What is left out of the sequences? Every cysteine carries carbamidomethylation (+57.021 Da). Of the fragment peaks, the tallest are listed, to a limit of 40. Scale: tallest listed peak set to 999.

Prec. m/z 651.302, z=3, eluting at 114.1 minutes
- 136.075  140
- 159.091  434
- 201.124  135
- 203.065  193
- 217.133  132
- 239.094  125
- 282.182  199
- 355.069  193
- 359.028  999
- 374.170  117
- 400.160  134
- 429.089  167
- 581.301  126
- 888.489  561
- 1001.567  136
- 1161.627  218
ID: SDGWDTEPFELVEKDGK
ID confidence: tentative
Neutral mass: 1950.884 Da
Peak annotations:
1161.627  y10
581.301  y10^2
203.065  b2
374.170  internal EPF
159.091  imm W

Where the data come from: Species: Caenorhabditis elegans. Young adult worms sonicated in PTS buffer; biotinylated proteins enriched on streptavidin agarose; reduced, alkylated, trypsin digested, detergent removed, C18 desalted. Recorded for this sample: material: whole animals, neuronal proteins labelled by TurboID; genotype: pkc-1(nj3) loss of function; pan-neuronal TurboID; time: young adult; extract: streptavidin-enriched proteins, total peptides. Digestion protease: trypsin. Measured on Q Exactive HF (HCD).